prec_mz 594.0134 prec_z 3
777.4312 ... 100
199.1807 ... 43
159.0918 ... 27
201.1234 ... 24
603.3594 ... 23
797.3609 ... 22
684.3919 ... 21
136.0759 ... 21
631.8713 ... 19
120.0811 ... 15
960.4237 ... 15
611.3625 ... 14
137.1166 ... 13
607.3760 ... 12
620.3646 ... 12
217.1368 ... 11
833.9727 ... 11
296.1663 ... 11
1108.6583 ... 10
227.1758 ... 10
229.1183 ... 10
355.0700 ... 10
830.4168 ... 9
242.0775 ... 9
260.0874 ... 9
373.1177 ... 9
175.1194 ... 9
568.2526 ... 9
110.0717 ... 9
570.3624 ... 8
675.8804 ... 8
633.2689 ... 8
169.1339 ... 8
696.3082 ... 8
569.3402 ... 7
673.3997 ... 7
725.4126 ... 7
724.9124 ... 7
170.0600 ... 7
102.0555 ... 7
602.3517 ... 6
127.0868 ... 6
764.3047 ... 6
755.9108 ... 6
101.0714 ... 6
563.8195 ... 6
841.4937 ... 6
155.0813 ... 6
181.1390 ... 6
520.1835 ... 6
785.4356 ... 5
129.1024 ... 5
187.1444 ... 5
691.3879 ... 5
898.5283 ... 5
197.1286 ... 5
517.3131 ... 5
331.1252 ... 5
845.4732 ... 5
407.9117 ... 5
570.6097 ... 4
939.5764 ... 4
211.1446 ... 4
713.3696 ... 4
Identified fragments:
* 101.0714 = immonium Q
* 102.0555 = immonium E
* 159.0918 = immonium W
* 175.1194 = y1
* 199.1807 = a2
* 227.1758 = b2
* 517.3131 = y4
* 563.8195 = y10^2
* 611.3625 = y11-H2O^2
* 620.3646 = y11^2
* 673.3997 = y6
* 675.8804 = y12-NH3^2
* 684.3919 = y12^2
* 777.4312 = y13^2
* 833.9727 = y14^2
* 841.4937 = y8
Ranked matches:
* LIWQLREPAGVQTLR (0.99)
Modifications: none
Monoisotopic mass: 1779.0155 Da
Error: +1.6 ppm
Protein: Transmembrane channel-like protein 8 (TMC8, Q8IU68)
Protein positions: 48-62
Residues the ladder does not order: R6-E7, P8-A9, G10-V11, Q12-L14

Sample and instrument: Taxon: Homo sapiens. Recorded for this sample: extract: whole proteome; method: triplex SILAC (light/medium/heavy), basic reversed-phase fractionation, Q Exactive; silac mix: light DMSO, medium lenalidomide 1 uM, heavy lenalidomide 10 uM; fraction: 04. The sample was digested using trypsin. Dissociation method: HCD.